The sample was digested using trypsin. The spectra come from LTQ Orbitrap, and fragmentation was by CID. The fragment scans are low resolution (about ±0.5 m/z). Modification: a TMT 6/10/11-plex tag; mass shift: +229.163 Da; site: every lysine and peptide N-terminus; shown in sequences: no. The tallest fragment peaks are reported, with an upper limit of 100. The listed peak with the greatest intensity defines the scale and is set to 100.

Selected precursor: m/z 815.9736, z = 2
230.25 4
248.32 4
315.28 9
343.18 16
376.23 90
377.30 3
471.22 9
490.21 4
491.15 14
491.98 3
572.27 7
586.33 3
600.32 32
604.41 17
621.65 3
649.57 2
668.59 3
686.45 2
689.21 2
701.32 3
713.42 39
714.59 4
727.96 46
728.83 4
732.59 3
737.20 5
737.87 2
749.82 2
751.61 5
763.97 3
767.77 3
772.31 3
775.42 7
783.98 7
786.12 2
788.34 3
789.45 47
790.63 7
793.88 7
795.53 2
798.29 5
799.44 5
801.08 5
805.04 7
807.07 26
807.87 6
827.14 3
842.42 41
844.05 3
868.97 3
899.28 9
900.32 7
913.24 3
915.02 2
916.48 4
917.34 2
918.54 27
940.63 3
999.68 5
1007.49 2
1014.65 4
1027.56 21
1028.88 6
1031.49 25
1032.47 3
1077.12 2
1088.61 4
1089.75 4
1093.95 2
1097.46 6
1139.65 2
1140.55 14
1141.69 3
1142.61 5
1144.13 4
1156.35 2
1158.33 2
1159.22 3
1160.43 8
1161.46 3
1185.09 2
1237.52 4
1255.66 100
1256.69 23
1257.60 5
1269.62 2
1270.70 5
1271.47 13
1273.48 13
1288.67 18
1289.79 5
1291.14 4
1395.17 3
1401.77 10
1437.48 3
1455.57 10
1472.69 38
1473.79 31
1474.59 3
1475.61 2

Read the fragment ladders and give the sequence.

Converting the precursor at m/z 815.9736 (2+) to neutral mass gives 1629.933 Da.

y series, C-terminal residue first, counted from water plus a proton (19.018):
y1 376.23: +357.21 = K(+229.16)
y2 491.15: +114.92 = D
y3 604.41: +113.26 = L/I
y5 789.45: +185.04 = a gap that could be A + N, or G + Q
y6 918.54: +129.09 = E
y7 1031.49: +112.95 = L/I
y8 1160.43: +128.94 = E
y9 1288.67: +128.24 = Q
Mass difference, last y ion to MH+: 342.27 = L/I with the terminal +229.16

b series, reading in from the N-terminus, initial value a proton (1.007):
b1 343.18: +342.17 = L/I with the terminal +229.16
b2 471.22: +128.04 = Q
b3 600.32: +129.10 = E
b4 713.42: +113.10 = L/I
b5 842.42: +129.00 = E
b7 1027.56: +185.14 = a gap that could be A + N, or G + Q
b8 1140.55: +112.99 = L/I
b9 1255.66: +115.11 = D
What remains between the final b ion and the whole peptide (MH+, less water)? 357.27 = K(+229.16)

So far the sequence reads LQELE(185.14 Da)LDK, with masses in place of the unread parts. Leu and Ile weigh the same, so both are written L.

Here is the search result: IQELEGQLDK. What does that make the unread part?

- GQ: calculated 185.080, observed 185.14
Its calculated mass is 1629.934 Da, and the precursor gives 1629.933.

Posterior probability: 99%
Annotation: {"1255.66": "b9", "376.23": "y1", "789.45": "y5", "842.42": "b5", "713.42": "b4", "600.32": "b3", "918.54": "y6", "807.07": "parent-H2O++", "1031.49": "y7", "1256.69": "b9 13C", "1027.56": "b7", "1288.67": "y9", "604.41": "y3", "343.18": "b1", "1140.55": "b8", "491.15": "y2", "471.22": "b2", "315.28": "a1", "1160.43": "y8", "790.63": "y5 13C", "1142.61": "y8-H2O", "1270.70": "y9-H2O", "1289.79": "y9 13C", "714.59": "b4 13C", "1032.47": "y7 13C", "1141.69": "b8 13C", "377.30": "y1 13C", "491.98": "y2 13C", "586.33": "y3-H2O", "1161.46": "y8 13C"}